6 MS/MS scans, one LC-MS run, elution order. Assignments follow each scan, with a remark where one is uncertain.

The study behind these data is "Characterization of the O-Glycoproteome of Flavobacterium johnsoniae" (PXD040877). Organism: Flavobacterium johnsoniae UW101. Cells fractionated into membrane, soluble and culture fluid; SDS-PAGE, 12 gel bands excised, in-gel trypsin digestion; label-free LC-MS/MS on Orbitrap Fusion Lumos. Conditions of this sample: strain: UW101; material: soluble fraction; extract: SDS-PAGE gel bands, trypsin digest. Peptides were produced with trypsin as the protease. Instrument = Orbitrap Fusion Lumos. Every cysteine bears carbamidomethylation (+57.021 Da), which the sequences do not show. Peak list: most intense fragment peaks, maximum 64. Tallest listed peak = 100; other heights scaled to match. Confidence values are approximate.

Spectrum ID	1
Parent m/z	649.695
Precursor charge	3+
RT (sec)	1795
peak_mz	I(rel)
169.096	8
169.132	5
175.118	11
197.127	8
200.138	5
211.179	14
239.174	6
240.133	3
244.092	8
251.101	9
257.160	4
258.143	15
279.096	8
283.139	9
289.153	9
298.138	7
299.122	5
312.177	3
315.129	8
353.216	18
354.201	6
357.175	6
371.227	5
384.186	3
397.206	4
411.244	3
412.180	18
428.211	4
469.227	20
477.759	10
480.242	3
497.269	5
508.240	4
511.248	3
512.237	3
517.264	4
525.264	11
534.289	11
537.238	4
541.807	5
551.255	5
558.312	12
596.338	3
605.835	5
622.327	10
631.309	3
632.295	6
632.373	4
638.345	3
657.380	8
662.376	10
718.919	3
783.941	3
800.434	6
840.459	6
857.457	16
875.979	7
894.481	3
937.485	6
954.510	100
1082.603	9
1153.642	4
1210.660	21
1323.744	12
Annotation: 175.118: y1, 312.177: y2, 411.244: y3, 558.312: y4, 657.380: y5, 800.434: y6, 857.457: y7, 954.510: y8, 477.759: y8²⁺, 1082.603: y9, 541.807: y9²⁺, 1153.642: y10, 1210.660: y11, 605.835: y11²⁺, 1323.744: y12, 662.376: y12²⁺, 718.919: y13²⁺, 840.459: y15²⁺, 875.979: y16²⁺, 197.127: b2, 511.248: b5, 937.485: y8-NH3, 169.132: a2, 169.096: internal PA, 200.138: internal AK, 244.092: internal NE, 257.160: internal GAK, 283.139: internal PAN, 298.138: internal PGE[+14.0157], 315.129: internal ANE, 357.175: internal NEI, 397.206: internal PGE[+14.0157]V, 412.180: internal PANE, 428.211: internal ANEI, 525.264: internal PANEI, 638.345: internal PANEII
Best hit: VPANEIIGAKPGE[+14.0157]VFVHR
Match confidence: highly likely, 90%
Elemental formula: C89H143N25O24

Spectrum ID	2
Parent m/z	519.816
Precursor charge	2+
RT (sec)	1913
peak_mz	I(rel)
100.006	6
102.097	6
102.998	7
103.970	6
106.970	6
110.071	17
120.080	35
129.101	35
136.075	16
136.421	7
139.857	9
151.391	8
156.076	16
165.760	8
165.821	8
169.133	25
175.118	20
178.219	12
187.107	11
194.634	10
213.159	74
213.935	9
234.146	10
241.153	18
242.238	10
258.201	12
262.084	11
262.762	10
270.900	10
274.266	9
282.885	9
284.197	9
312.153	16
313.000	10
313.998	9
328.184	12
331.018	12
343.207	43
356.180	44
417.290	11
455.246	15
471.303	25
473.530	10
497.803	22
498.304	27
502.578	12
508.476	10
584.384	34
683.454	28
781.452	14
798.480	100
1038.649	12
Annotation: 175.118: y1, 343.207: y3, 471.303: y4, 584.384: y5, 683.454: y6, 798.480: y7, 241.153: b2, 356.180: b3, 455.246: b4, 781.452: y7-NH3, 213.159: a2, 328.184: a3
Best hit: [+26.0157]-TLDVLKPAR
Match confidence: highly likely, 85%

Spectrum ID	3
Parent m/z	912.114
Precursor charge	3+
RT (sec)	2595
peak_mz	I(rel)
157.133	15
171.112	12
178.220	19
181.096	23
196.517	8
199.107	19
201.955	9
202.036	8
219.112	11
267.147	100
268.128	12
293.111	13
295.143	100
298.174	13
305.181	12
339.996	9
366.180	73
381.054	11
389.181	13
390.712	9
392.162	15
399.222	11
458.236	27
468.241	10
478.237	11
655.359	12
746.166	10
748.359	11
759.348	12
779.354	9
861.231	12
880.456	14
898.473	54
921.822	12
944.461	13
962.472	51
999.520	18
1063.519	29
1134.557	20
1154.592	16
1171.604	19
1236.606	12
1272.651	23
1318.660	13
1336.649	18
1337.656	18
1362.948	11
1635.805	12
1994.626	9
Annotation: 305.181: y3, 458.236: y4, 962.472: y8, 1063.519: y9, 1134.557: y10, 1336.649: y12, 295.143: b2, 366.180: b3, 898.473: y8-CH4SO, 944.461: y8-H2O, 999.520: y9-CH4SO, 1171.604: y11-CH4SO, 1272.651: y12-CH4SO, 748.359: b7-H2O, 267.147: a2, 171.112: internal PT-CO, 181.096: internal PT-H2O, 199.107: internal PT, 219.112: internal FA, 298.174: internal PTV, 392.162: internal PFM[+15.9949], 399.222: internal PTVT, 759.348: internal PFM[+15.9949]IH[+15.9949]T, 1337.656: y12 isotope
Best hit: FFALEGTFTSPTVTTATPFM[+15.9949]IH[+15.9949]TGK
Match confidence: about even, 40%

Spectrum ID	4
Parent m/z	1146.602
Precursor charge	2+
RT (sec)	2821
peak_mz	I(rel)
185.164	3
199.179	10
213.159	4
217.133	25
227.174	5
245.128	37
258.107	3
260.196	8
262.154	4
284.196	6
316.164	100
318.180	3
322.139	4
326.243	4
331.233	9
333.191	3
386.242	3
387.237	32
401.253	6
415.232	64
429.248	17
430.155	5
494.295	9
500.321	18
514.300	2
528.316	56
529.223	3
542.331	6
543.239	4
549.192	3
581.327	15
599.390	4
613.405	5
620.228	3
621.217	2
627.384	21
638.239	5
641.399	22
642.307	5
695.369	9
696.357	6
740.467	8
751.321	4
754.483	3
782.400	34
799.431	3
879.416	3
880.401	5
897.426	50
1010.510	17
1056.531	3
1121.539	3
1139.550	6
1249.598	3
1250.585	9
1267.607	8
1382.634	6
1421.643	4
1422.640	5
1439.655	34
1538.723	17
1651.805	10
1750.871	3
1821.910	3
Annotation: 260.196: y2, 331.233: y3, 494.295: y4, 581.327: y5, 695.369: y6, 782.400: y7, 897.426: y8, 1010.510: y9, 1139.550: y10, 1267.607: y11, 1382.634: y12, 1439.655: y13, 1538.723: y14, 1651.805: y15, 1750.871: y16, 1821.910: y17, 227.174: b2, 542.331: b5, 641.399: b6, 754.483: b7, 879.416: y8-H2O, 880.401: y8-NH3, 1121.539: y10-H2O, 1249.598: y11-H2O, 1250.585: y11-NH3, 1421.643: y13-H2O, 1422.640: y13-NH3, 199.179: a2, 613.405: a6, 284.196: internal AVL, 316.164: internal PFA, 318.180: internal FAV, 322.139: internal SYA, 415.232: internal PFAV, 429.248: internal IPFA, 430.155: internal GDQE, 528.316: internal PFAVL, 627.384: internal PFAVLV
Best hit: LIPFAVLVGDQEIN[+0.9840]SNSYALK
Match confidence: almost certain, 98%
Elemental formula: C105H166N24O33

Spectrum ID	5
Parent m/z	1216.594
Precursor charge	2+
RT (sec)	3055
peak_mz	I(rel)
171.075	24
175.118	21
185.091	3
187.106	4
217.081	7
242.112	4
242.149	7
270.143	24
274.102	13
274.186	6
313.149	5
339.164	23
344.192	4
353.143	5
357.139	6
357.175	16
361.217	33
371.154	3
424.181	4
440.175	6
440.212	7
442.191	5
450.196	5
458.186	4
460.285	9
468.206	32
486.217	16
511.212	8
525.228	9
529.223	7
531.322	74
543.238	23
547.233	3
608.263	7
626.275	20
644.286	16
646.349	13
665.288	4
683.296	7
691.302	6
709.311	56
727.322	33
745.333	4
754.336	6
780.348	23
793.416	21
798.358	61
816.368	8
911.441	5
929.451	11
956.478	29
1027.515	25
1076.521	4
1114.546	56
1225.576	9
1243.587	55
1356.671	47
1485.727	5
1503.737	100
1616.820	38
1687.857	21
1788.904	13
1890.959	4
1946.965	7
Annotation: 175.118: y1, 274.186: y2, 361.217: y3, 460.285: y4, 531.322: y5, 646.349: y6, 793.416: y7, 956.478: y8, 1027.515: y9, 1114.546: y10, 1243.587: y11, 1356.671: y12, 1503.737: y13, 1616.820: y14, 1687.857: y15, 1788.904: y16, 1946.965: y18, 171.075: b2, 270.143: b3, 357.175: b4, 486.217: b5, 543.238: b6, 644.286: b7, 745.333: b8, 816.368: b9, 929.451: b10, 1076.521: b11, 344.192: y3-NH3, 1225.576: y11-H2O, 1485.727: y13-H2O, 339.164: b4-H2O, 468.206: b5-H2O, 525.228: b6-H2O, 626.275: b7-H2O, 727.322: b8-H2O, 798.358: b9-H2O, 911.441: b10-H2O, 242.149: a3, 187.106: internal VS, 217.081: internal SE, 274.102: internal SEG
Best hit: [+26.0157]-SGVSEGTTAIFLESAYFDAVSVR
Match confidence: highly likely, 85%

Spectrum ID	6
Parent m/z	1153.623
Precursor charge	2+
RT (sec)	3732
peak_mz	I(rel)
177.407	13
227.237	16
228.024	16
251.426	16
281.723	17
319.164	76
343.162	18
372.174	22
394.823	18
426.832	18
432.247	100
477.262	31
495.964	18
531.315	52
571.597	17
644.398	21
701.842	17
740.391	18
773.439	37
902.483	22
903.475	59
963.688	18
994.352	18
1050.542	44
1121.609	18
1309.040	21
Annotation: 477.262: y5, 903.475: y9, 1050.542: y10, 319.164: b2, 432.247: b3, 531.315: b4, 644.398: b5, 773.439: b6, 902.483: b7, 372.174: internal LEE
Best hit: [+42.0106]-IYLVLEELQLFPETVAATSK
Match confidence: about even, 40%